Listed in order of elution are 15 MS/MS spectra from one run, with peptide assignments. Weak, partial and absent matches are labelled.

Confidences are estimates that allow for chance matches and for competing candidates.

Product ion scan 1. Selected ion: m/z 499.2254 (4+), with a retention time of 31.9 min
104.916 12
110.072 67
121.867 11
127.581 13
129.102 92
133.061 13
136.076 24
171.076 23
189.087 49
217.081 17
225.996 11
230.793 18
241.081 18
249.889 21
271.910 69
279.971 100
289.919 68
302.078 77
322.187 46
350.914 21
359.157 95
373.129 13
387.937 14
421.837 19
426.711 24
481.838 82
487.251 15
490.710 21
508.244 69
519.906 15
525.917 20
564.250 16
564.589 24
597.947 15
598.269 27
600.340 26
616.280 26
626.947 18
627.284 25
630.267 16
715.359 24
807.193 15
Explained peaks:
y2 +GG	133.061
y4 +PE	359.157
y5 +K	487.251
y6 +L	600.340
y7 +D	715.359
y8^2+ +H	426.711
y9^2+ +Y	508.244
y11^2+ +SE	616.280
y14^3+ +TDK	525.917
y15^3+ +D	564.250
y16^3+ +T	597.947
y17^3+ +S	626.947
imm. H	110.072
imm. Y	136.076
y15^3+ M+1	564.589
y17^3+ M+1	627.284
Candidate sequences:
1. NSTDTDKSEYHDLKPEGG with an M+1 precursor (very high, 98%)

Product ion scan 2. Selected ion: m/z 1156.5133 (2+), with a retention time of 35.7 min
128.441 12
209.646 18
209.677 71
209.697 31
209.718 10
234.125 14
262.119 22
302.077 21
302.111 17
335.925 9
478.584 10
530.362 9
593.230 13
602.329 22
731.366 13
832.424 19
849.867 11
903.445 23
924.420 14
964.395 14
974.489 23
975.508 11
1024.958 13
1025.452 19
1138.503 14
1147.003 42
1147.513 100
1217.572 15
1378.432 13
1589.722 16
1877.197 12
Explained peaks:
y5	602.329
y6 +E	731.366
y7 +T	832.424
y8 +A	903.445
y9 +A	974.489
y11 +NE	1217.572
y14 +NEE	1589.722
y18^2+	1024.958
b2 +NF	262.119
b5 +SDE	593.230
b8 +KNE	964.395
a2	234.125
prec-NH3^2+	1147.003
y18^2+ M+1	1025.452
prec-NH3^2+ M+1	1147.513
Candidate sequences:
1. NFSDEKNEENEAATENNQVK with an M+2 precursor (very high, 99%)

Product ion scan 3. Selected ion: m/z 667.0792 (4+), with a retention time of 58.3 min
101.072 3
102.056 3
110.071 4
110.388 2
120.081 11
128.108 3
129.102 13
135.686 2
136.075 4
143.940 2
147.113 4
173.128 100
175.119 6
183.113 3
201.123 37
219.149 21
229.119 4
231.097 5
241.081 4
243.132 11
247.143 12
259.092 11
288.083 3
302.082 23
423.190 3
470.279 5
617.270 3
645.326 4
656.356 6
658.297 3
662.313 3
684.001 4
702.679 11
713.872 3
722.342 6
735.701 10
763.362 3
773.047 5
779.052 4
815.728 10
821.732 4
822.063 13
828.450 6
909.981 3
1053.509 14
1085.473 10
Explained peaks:
y1 +R	175.119
y8^2+	470.279
y12^2+	656.356
y13^2+ +D	713.872
y15^2+ +TK	828.450
y16^2+ +Y	909.981
y17^3+ +D	645.326
y19^2+ +GD	1053.509
y19^3+	702.679
y20^3+ +V	735.701
y22^3+ +EE	821.732
b2 +TV	201.123
b2-H2O	183.113
a2	173.128
prec-NH3^4+	662.313
int. VE	229.119
int. EE-CO	231.097
int. EE-H2O	241.081
int. EE	259.092
int. GDD	288.083
imm. Q	101.072
imm. E	102.056
imm. Y	136.075
y22^3+ M+1	822.063
Candidate sequences:
1. TVEEVGDDYTKDGTVDLQGNPVRR with an M+2 precursor (high, 90%)

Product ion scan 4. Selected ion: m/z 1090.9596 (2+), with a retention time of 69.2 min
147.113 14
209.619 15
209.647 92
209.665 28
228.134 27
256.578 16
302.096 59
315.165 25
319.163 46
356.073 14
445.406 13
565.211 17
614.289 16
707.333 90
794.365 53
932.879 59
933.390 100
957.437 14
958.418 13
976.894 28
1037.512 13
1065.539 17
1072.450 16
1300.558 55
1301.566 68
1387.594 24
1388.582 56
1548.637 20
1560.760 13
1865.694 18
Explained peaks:
y1 +K	147.113
y3 +GD	319.163
y6 +PYQ	707.333
y7 +S	794.365
y8 +Y	957.437
y9 +D	1072.450
y11 +PM	1300.558
y12 +S	1387.594
y16^2+	932.879
b2 +LN	228.134
b3 +S	315.165
b6-H2O	614.289
b9-H2O	958.418
int. PGYC[Carbamidomethyl]S	565.211
y11 M+1	1301.566
Candidate sequences:
1. LNSPGYC[Carbamidomethyl]SPMDYSPYQGDK with an M+2 precursor (very high, 99%)

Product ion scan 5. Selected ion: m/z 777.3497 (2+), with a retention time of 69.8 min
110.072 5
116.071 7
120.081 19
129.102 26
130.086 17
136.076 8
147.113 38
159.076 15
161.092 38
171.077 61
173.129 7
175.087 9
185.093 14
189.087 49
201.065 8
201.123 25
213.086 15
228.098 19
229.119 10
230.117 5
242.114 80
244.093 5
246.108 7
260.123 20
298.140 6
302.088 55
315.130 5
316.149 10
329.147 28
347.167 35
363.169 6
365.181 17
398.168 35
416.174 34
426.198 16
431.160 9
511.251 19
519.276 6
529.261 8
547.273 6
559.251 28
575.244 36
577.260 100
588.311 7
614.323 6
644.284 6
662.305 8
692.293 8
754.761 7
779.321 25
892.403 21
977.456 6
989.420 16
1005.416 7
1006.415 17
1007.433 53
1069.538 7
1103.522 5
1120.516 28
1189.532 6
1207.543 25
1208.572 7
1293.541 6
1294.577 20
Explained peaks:
y1 +K	147.113
y2 +W[Dioxidation]	365.181
y4 +PD	577.260
y5 +D	692.293
y6 +S	779.321
y7 +L	892.403
y8 +D	1007.433
y9 +I	1120.516
y10 +S	1207.543
y11 +S	1294.577
b2 +TS	189.087
b3 +A	260.123
b6 +SSI	547.273
b7 +D	662.305
b12	1189.532
y1-H2O	129.102
y1-NH3	130.086
y4-H2O	559.251
y8-H2O	989.420
b2-H2O	171.077
b3-H2O	242.114
b4-H2O	329.147
b5-H2O	416.174
b6-H2O	529.261
b7-H2O	644.284
a2	161.092
a6	519.276
int. SA	159.076
int. SI-CO	173.129
int. DP-CO	185.093
int. SI	201.123
int. DP	213.086
int. SAS-H2O	228.098
int. ID	229.119
int. SAS	246.108
int. SID-H2O	298.140
int. SID	316.149
Candidate sequences:
1. TSASSIDLSDPDW[Dioxidation]K (high, 90%)

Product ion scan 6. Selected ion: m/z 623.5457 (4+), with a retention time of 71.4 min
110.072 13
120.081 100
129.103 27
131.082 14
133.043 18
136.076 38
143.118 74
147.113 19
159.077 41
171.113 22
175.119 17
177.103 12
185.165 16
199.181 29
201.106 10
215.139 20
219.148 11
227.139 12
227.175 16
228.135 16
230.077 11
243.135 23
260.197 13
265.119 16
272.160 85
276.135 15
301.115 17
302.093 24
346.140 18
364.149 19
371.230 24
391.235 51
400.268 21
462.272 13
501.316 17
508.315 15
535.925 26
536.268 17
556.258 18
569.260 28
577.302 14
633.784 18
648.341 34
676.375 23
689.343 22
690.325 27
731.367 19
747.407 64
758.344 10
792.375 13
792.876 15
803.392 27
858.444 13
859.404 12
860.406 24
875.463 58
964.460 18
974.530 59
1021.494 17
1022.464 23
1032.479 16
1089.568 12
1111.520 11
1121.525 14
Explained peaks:
y1 +R	175.119
y3 +PK	400.268
y4 +T	501.316
y6 +DD	731.367
y7 +E	860.406
y9^2+ +YN	569.260
y10^2+ +E	633.784
y11^2+ +L	690.325
y13^2+ +GF	792.375
b5	577.302
b6 +V	676.375
b7 +A	747.407
b9 +C[Carbamidomethyl]G	964.460
b10 +F	1111.520
b10^2+	556.258
int. GVA	228.135
imm. F	120.081
imm. C(cam)	133.043
imm. Y	136.076
y13^2+ M+1	792.876
Candidate sequences:
1. KYIN[Deamidated]GVAC[Carbamidomethyl]GFLEYNEDDTPKR with an M+1 precursor (high, 90%)

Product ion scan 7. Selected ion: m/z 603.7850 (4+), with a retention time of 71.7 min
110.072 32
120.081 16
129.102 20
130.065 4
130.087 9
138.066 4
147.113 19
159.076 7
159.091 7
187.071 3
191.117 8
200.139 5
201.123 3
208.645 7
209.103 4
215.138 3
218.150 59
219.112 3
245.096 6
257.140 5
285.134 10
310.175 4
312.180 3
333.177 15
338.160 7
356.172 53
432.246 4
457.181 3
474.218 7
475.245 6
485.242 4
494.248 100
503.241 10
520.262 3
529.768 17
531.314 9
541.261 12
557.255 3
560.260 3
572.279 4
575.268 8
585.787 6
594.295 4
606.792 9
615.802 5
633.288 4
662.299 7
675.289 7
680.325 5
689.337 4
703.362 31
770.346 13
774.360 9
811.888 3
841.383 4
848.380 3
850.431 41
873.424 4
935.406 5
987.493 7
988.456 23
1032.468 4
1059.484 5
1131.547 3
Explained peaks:
y1 +K	147.113
y5	575.268
y6 +S	662.299
y7 +W	848.380
y8 +S	935.406
b8^2+	474.218
b10^2+ +PV	572.279
b11^2+ +S	615.802
b12^2+ +F	689.337
y1-H2O	129.102
y1-NH3	130.087
y5-H2O	557.255
b11-H2O^2+	606.792
b12-H2O^2+	680.325
imm. H	110.072
imm. F	120.081
imm. W	159.091
Candidate sequences:
1. HTLESHQNPVSFVSWSPDDTK with an M+1 precursor (high, 90%)

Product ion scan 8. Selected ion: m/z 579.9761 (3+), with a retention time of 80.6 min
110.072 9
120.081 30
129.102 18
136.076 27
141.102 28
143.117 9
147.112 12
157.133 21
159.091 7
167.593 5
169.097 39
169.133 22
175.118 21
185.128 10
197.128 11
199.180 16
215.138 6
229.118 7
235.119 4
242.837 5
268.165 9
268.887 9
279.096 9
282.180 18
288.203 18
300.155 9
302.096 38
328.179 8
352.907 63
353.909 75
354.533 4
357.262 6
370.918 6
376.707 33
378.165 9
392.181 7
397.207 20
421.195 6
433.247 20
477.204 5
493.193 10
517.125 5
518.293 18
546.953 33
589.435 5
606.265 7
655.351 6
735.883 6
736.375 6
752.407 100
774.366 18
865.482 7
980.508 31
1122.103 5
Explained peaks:
y1 +R	175.118
y2 +I	288.203
y4 +TQ[Deamidated]	518.293
y5 +H	655.351
y5^2+	328.179
y6 +P	752.407
y6^2+	376.707
y7 +I	865.482
y7^2+	433.247
y8 +D	980.508
y12^2+	735.883
y14^3+ +PA	546.953
b2 +VP	197.128
b3 +A	268.165
a2	169.133
int. PAL	282.180
int. ALD	300.155
int. DYV	378.165
int. LDY	392.181
int. PALD	397.207
int. DYVD	493.193
imm. H	110.072
imm. Y	136.076
Candidate sequences:
1. VPALDYVDIPHTQ[Deamidated]IR (very high, 98%)

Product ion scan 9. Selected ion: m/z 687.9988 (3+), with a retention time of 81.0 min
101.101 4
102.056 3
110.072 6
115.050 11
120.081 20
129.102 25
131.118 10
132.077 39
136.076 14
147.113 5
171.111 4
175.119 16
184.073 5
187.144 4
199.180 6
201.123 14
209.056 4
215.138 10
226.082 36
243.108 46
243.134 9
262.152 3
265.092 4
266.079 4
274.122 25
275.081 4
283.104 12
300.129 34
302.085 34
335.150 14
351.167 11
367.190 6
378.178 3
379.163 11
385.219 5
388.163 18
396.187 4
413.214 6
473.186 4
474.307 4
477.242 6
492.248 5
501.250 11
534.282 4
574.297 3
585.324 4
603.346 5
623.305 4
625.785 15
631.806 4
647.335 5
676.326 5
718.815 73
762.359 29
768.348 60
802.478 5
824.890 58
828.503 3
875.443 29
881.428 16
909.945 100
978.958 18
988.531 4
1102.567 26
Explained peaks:
y1 +R	175.119
y2 +C[Carbamidomethyl]	335.150
y5^2+ +RLE	367.190
y9^2+	625.785
y11^2+ +GE	718.815
y12^2+ +V	768.348
y13^2+ +L	824.890
y14^2+ +L	881.428
y15^2+ +G	909.945
b2 +NQ	243.108
b3 +G	300.129
b4 +L	413.214
b2-NH3	226.082
b3-NH3	283.104
b4-NH3	396.187
a4	385.219
int. GL	171.111
int. LE-CO	215.138
int. LE	243.134
imm. E	102.056
Candidate sequences:
1. NQGLLVGESWEDRLEC[Carbamidomethyl]R with an M+1 precursor (very high, 99%)

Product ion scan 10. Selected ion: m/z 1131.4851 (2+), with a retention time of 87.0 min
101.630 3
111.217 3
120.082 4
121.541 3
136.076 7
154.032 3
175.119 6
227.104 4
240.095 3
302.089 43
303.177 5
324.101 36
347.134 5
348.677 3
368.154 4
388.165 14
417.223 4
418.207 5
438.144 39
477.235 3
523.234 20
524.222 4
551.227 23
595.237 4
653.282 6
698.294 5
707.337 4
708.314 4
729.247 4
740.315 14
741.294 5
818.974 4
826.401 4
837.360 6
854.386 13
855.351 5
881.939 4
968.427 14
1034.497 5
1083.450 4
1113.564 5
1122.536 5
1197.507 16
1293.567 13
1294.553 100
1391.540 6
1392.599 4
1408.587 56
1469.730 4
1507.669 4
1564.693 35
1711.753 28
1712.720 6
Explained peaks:
y1 +R	175.119
y2 +Q	303.177
y3 +N	417.223
y5 +C[Carbamidomethyl]Y	740.315
y6 +D	855.351
y8 +N[Deamidated]L	1083.450
y10 +GG	1197.507
y12 +NP	1408.587
y13 +V	1507.669
y14 +G	1564.693
y15 +F	1711.753
b2 +YC[Carbamidomethyl]	324.101
b3 +N	438.144
b4 +I	551.227
b5 +F	698.294
b7 +GV	854.386
b8 +N	968.427
b12	1294.553
b7-NH3	837.360
a4	523.234
int. C[Carbamidomethyl]NI	388.165
int. FGVN	418.207
imm. F	120.082
imm. Y	136.076
Candidate sequences:
1. YC[Carbamidomethyl]NIFGVNPGGN[Deamidated]LDC[Carbamidomethyl]YNQR (high, 95%)

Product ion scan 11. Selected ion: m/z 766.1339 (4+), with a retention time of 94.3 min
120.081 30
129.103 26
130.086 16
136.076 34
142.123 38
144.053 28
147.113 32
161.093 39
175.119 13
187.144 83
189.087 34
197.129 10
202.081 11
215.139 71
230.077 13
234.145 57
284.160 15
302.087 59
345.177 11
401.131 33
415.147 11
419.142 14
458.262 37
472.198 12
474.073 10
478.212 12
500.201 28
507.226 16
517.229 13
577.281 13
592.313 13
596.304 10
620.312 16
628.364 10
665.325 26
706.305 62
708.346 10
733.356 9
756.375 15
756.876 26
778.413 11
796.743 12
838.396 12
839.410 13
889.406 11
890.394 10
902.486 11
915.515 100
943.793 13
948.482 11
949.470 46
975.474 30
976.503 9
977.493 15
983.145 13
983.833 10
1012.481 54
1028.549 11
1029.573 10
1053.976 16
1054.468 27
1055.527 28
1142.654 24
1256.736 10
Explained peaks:
y1 +K	147.113
y2 +S	234.145
y4 +DE	478.212
y5 +V	577.281
y8 +PIK	915.515
y8^2+	458.262
y10 +NL	1142.654
y11^2+ +L	628.364
y16^2+	902.486
y25^3+	949.470
y26^3+ +T	983.145
b2 +IT	215.139
y1-H2O	129.103
y1-NH3	130.086
y3-H2O	345.177
b2-H2O	197.129
b3-H2O	284.160
a2	187.144
imm. Y	136.076
Candidate sequences:
1. ITSNEEM[Oxidation]EVAHSGQYLLNLPIKVDESK with an M+1 precursor (moderate, 75%)
2. ITSN[Deamidated]EEM[Oxidation]EVAHSGQYLLNLPIKVDESK (very low, 15%)

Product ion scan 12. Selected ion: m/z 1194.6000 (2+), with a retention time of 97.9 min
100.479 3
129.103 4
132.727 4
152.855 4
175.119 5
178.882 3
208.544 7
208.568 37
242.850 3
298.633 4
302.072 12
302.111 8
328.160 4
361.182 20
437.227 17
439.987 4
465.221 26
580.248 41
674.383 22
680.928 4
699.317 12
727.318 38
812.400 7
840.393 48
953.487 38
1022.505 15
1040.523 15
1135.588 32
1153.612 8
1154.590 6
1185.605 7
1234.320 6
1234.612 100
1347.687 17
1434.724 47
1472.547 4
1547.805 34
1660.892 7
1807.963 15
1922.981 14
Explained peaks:
y1 +R	175.119
y3 +GE	361.182
y6 +TLV	674.383
y11	1234.612
y12 +L	1347.687
y13 +S	1434.724
y14 +I	1547.805
y15 +I	1660.892
y16 +F	1807.963
y17 +D	1922.981
b4	328.160
b5 +H	465.221
b6 +D	580.248
b7 +F	727.318
b8 +I	840.393
b9 +I	953.487
b10 +S	1040.523
b11 +L	1153.612
b10-H2O	1022.505
b11-H2O	1135.588
a5	437.227
a7	699.317
a8	812.400
prec-NH3^2+	1185.605
Candidate sequences:
1. AANAHDFIISLPQGYDTLVGER with an M+1 precursor (very high, 99%)

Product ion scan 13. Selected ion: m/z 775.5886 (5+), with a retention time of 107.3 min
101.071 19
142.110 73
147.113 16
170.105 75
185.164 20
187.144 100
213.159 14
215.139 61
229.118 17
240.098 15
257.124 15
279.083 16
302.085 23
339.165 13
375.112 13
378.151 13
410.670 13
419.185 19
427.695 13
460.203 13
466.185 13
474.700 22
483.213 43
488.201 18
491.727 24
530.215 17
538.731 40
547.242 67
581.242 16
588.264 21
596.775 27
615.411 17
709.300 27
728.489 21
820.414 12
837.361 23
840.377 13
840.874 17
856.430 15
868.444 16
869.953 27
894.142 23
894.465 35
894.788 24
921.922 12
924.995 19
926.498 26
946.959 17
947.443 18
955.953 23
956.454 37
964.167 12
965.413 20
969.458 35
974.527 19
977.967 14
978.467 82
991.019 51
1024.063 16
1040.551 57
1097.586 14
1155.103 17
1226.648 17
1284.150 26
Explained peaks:
y1 +K	147.113
y8	1040.551
y13^2+	820.414
y14^2+ +V	869.953
y15^2+ +L	926.498
y16^2+ +E	991.019
y21^2+	1226.648
y22^2+ +D	1284.150
y22^3+	856.430
y23^3+ +L	894.142
b5	581.242
b6 +Q	709.300
b7 +Q	837.361
b7^2+	419.185
b8 +Q	965.413
b8^2+	483.213
b9^2+ +Q	547.242
b10^2+ +V	596.775
b15^2+	840.377
b7-NH3^2+	410.670
b8-NH3^2+	474.700
b9-NH3^2+	538.731
b10-NH3^2+	588.264
int. DGSD	375.112
imm. Q	101.071
b15^2+ M+1	840.874
Candidate sequences:
1. SNNHQQQQQVLDGSDIVELVENEKVFDKFVEQK with an M+2 precursor (high, 90%)

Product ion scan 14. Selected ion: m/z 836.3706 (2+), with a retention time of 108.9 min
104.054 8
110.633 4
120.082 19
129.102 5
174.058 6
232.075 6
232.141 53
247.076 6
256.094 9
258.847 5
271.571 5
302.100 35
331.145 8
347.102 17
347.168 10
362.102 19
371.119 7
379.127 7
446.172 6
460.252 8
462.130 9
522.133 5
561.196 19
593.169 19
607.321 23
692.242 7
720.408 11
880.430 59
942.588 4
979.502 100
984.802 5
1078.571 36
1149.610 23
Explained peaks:
y2 +GR	232.141
y3 +D	347.168
y4 +L	460.252
y5 +F	607.321
y6 +L	720.408
y7 +C[Carbamidomethyl]	880.430
y8 +V	979.502
y9 +V	1078.571
y10 +A	1149.610
b2 +MD	247.076
b3 +D	362.102
b4 +C[Carbamidomethyl]	522.133
b5 +A	593.169
b6 +V	692.242
int. C[Carbamidomethyl]A	232.075
int. C[Carbamidomethyl]AV	331.145
int. DC[Carbamidomethyl]A	347.102
int. DC[Carbamidomethyl]AV	446.172
int. DDC[Carbamidomethyl]A	462.130
imm. M	104.054
imm. F	120.082
Candidate sequences:
1. MDDC[Carbamidomethyl]AVVC[Carbamidomethyl]LFLDGR with an M+1 precursor (very high, 99%)

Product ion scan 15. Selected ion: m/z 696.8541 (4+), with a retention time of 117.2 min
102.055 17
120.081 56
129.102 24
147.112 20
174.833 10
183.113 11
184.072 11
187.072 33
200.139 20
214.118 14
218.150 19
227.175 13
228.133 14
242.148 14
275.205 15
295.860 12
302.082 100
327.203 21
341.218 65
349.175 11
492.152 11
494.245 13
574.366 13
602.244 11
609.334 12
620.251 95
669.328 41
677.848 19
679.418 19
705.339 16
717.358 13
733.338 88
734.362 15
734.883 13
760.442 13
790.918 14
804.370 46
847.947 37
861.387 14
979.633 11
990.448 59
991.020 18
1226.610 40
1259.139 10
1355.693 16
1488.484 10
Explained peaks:
y1 +K	147.112
y2 +K	275.205
y4 +WL	574.366
y6 +AD	760.442
y10	1226.610
y11^2+ +Q	677.848
y13^2+ +LI	790.918
y14^2+ +N	847.947
b6	620.251
b7 +L	733.338
b8 +A	804.370
b9 +G	861.387
b10 +E	990.448
y1-H2O	129.102
y11-NH3^2+	669.328
b6-H2O	602.244
a7	705.339
int. GE	187.072
int. NL-CO	200.139
int. VN	214.118
int. LI	227.175
int. NL	228.133
int. IQ	242.148
int. VNL	327.203
int. NLI	341.218
imm. E	102.055
imm. F	120.081
Candidate sequences:
1. KSDSSDLAGEVNLIQGFDFADWLKK with an M+1 precursor (very high, 99%)

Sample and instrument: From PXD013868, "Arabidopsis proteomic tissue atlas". Sampled organism(s): Arabidopsis thaliana. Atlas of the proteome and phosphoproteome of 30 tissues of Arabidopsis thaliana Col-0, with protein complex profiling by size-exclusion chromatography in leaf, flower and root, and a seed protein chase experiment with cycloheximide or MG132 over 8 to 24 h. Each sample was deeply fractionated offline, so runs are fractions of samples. Recorded for this sample: strain: Columbia-0; genotype: wild type. The proteins had been digested by trypsin. Peptides were fragmented with HCD and the spectra were recorded on Q Exactive HF.